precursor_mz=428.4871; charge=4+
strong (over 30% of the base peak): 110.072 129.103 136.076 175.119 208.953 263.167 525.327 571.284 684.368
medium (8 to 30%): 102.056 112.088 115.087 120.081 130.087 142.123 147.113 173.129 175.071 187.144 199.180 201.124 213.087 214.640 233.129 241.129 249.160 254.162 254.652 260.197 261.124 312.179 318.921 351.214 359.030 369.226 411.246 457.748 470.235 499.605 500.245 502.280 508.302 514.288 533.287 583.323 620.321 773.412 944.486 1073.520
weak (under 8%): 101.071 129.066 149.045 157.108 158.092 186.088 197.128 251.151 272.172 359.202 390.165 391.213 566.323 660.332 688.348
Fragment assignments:
y_1 +R: 175.119
y_3^2 +PR: 214.640
y_4 +P: 525.327
y_4^2: 263.167
y_7^2 +PYE: 457.748
y_8^2 +L: 514.288
y_12^3: 499.605
y_13^3 +T: 533.287
b_6: 684.368
y_1-18: 157.108
y_1-17: 158.092
y_3-17: 411.246
y_4-17: 508.302
y_4-17^2: 254.652
b_2-18: 197.128
a_2: 187.144
int. PD: 213.087
int. PY-28: 233.129
int. RP: 254.162
int. PY: 261.124
int. PPR: 351.214
int. TTR: 359.202
int. PYE: 390.165
int. TRPD: 470.235
immonium E: 102.056
immonium R-17: 112.088
immonium Y: 136.076
Candidates:
#1 ITTRPDLPYEPPRR, secure
Precursor mass error: -1.2 ppm
Matched intensity: 54%
Species: Homo sapiens
Neutral mass: 1709.919 Da
Residues whose order the peaks leave open: T3-D6, P8-E10, P12-R13

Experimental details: The sample comes from Homo sapiens. Sample details: strain: HUVEC (primary human umbilical vein endothelial cells); material: endothelial cells; extract: cytoplasmic protein fraction; treatment: untreated control; method: Q Exactive, data-dependent acquisition, label-free. Digestion protease: trypsin. Fragmentation method: HCD.